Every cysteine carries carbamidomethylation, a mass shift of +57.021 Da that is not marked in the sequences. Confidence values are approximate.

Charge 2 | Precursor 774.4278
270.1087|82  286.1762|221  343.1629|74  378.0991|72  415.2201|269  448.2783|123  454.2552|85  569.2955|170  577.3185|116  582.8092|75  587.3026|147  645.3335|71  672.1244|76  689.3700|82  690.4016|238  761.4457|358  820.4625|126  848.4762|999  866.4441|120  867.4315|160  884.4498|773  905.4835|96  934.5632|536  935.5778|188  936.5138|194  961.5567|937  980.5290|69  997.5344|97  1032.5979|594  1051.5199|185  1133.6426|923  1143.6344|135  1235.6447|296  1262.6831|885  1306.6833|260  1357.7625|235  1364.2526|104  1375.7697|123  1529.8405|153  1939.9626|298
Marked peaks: y4 = 448.2783 | y5 +E = 577.3185 | y6 +L = 690.4016 | y7 +A = 761.4457 | y8 +S = 848.4762 | y9 +L = 961.5567 | y10 +A = 1032.5979 | y11 +T = 1133.6426 | y12 +E = 1262.6831 | y13 +I = 1375.7697 | b3 +TAI = 286.1762 | b4 +E = 415.2201 | b6 +TA = 587.3026 | y13-H2O = 1357.7625 | b6-H2O = 569.2955
Proposed sequence: TAIETALSALETSLK
Confidence in the match: confident
Runners-up: none
Molecular formula: C67H118N16O25
Precursor error: -2.8 ppm
Matched intensity: 59%
Cleavages seen: 10 of 14
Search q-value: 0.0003
Order taken from the database: T1-A2, T12-K15

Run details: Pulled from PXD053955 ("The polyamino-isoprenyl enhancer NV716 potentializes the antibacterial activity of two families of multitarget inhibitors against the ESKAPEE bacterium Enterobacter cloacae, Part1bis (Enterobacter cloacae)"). The sample originates from Enterobacter cloacae. Digestion was done with trypsin. Instrument of acquisition: Q Exactive Plus. Charge deconvolution was applied to those fragments whose charge was readable.